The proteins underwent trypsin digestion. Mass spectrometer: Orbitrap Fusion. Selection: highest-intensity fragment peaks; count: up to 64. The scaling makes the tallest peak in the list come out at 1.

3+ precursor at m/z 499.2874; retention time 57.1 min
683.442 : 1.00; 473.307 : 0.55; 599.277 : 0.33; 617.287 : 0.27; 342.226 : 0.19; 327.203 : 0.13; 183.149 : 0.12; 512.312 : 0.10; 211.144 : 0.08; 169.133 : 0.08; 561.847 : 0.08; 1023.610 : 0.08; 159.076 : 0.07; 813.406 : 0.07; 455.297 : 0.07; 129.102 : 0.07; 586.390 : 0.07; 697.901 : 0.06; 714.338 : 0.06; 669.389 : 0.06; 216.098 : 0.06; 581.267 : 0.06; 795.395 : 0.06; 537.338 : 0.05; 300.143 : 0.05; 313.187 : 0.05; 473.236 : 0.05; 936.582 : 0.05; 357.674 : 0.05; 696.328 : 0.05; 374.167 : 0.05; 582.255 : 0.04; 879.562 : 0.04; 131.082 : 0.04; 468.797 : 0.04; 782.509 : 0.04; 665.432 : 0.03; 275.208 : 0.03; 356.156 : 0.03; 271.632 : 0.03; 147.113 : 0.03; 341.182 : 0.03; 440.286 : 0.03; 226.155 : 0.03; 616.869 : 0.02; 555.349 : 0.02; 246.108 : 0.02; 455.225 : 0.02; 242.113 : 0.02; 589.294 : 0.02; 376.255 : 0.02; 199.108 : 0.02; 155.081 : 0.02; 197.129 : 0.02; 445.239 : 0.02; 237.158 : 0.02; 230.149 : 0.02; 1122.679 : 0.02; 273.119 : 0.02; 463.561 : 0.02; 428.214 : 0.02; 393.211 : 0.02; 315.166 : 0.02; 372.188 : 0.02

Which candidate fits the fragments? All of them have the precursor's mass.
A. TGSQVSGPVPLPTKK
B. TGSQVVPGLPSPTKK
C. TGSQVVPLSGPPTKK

Candidate A. Compare the matched b and y ions: 26 for A, 15 for B and 15 for C.

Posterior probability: 99%
Peak assignments:
  129.102 y1-18
  131.082 a2
  147.113 y1
  155.081 int. GP
  159.076 b2
  169.133 int. PV-28
  183.149 int. PL-28
  197.129 int. PV
  199.108 int. PT
  211.144 int. PL
  216.098 int. SQ
  230.149 int. TK
  237.158 y4^2
  242.113 int. SGP
  246.108 b3
  273.119 int. GSQ
  275.208 y2
  315.166 int. SQV
  327.203 int. PTK
  341.182 int. VSGP
  342.226 y6^2
  356.156 b4-18
  372.188 int. GSQV
  374.167 b4
  376.255 y3
  440.286 y8^2
  445.239 a5
  455.225 b5-18
  455.297 y4-18
  468.797 y9^2
  473.236 b5
  473.307 y4
  512.312 y10^2
  537.338 int. PLPTK
  561.847 y11^2
  586.390 y5
  589.294 a7
  599.277 b7-18
  616.869 y12-18^2
  617.287 b7
  665.432 y6-18
  669.389 y13^2
  683.442 y6
  696.328 b8-18
  697.901 y14^2
  714.338 b8
  782.509 y7
  795.395 b9-18
  813.406 b9
  879.562 y8
  936.582 y9
  1023.610 y10
  1122.679 y11